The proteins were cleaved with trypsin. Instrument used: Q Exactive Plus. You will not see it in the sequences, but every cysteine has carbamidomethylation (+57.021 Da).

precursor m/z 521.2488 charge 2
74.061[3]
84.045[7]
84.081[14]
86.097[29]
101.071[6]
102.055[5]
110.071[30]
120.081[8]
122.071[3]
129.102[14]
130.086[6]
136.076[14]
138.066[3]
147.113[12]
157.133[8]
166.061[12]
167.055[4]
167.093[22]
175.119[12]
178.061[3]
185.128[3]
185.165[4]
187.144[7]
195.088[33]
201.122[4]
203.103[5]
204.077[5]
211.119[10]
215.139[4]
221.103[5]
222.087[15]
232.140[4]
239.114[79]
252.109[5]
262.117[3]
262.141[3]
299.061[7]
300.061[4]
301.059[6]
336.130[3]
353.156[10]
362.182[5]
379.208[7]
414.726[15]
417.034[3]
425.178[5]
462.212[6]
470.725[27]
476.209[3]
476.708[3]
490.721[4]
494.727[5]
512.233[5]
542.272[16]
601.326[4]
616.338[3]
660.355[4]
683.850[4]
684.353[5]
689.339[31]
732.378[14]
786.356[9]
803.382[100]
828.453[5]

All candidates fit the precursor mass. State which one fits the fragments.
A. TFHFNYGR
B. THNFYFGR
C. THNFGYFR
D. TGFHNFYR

Best fit: B

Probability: 0.99
Identified fragments:
mz,ion
74.061,a1
110.071,immonium H
120.081,immonium F
136.076,immonium Y
175.119,y1
211.119,a2
221.103,b2-18
232.140,y2
239.114,b2
252.109,internal HN
262.117,internal NF
336.130,b3-17
353.156,b3
362.182,y3-17
379.208,y3
425.178,internal NFY
462.212,y7-17^2+
470.725,y7^2+
542.272,y4
689.339,y5
786.356,y6-17
803.382,y6